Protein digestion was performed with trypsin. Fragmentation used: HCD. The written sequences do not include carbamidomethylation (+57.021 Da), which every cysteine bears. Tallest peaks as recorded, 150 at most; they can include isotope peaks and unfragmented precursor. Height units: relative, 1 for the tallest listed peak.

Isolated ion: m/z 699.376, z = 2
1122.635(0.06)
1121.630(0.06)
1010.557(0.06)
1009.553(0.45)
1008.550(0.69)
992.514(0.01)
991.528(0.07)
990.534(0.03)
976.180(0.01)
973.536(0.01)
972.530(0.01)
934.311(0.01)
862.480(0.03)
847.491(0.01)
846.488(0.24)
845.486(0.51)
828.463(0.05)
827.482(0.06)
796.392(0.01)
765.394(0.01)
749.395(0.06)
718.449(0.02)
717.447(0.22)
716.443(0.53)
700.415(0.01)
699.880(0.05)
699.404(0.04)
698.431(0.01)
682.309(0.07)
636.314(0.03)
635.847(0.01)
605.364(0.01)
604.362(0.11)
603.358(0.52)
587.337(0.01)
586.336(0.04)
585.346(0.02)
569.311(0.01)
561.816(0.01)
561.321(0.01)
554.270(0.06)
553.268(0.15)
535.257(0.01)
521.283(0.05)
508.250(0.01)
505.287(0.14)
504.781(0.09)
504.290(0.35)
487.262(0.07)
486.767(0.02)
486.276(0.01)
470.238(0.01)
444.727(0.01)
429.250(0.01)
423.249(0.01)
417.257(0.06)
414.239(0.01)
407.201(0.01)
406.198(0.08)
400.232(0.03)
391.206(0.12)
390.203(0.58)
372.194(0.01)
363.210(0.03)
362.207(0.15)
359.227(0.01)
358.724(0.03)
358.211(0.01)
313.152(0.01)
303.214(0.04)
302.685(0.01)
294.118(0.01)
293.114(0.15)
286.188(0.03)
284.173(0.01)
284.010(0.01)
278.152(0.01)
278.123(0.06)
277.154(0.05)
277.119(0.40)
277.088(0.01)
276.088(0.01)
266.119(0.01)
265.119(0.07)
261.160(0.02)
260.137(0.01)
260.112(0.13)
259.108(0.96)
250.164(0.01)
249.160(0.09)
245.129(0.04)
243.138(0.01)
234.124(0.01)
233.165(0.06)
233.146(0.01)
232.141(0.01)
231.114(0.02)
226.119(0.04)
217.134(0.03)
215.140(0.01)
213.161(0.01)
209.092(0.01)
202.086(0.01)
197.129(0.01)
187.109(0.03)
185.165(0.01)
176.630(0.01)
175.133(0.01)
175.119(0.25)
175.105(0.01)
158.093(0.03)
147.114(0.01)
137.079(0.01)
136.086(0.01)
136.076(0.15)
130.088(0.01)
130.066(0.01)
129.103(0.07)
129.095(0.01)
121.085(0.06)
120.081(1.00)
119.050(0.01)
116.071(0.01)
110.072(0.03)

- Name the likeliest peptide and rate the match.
  - [Acetyl]-SFLYEIVSNKR, probability 99%

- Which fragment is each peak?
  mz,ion
120.081,immonium F
121.085,immonium F isotope
136.076,immonium Y
137.079,immonium Y isotope
158.093,y1-NH3
175.119,y1
185.165,int IV-CO
187.109,int VS
213.161,int IV
233.165,int FL-CO
249.160,int LY-CO
250.164,int LY-CO isotope
259.108,b2-H2O
260.112,b2-H2O isotope
261.160,int FL
265.119,int YE-CO
277.119,b2
277.154,int LY
278.123,b2 isotope
286.188,y2-NH3
293.114,int YE
294.118,int YE isotope
303.214,y2
358.724,y6^2
359.227,y6^2 isotope
362.207,a3
363.210,a3 isotope
372.194,b3-H2O
390.203,b3
391.206,b3 isotope
400.232,y3-NH3
406.198,int LYE
407.201,int LYE isotope
414.239,y7-H2O^2
417.257,y3
423.249,y7^2
429.250,int VSNK
486.276,y4-H2O
487.262,y4-NH3
504.290,y4
504.781,y8^2
535.257,b4-H2O
553.268,b4
554.270,b4 isotope
561.321,y9^2
585.346,y5-H2O
586.336,y5-NH3
587.337,y5-NH3 isotope
603.358,y5
604.362,y5 isotope
605.364,y5 2nd isotope
682.309,b5
716.443,y6
717.447,y6 isotope
718.449,y6 2nd isotope
827.482,y7-H2O
828.463,y7-NH3
845.486,y7
846.488,y7 isotope
847.491,y7 2nd isotope
990.534,y8-H2O
991.528,y8-NH3
1008.550,y8
1009.553,y8 isotope
1010.557,y8 2nd isotope
1121.630,y9
1122.635,y9 isotope

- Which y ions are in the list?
  y1, y2, y3, y4, y5, y6, y7, y8 and y9.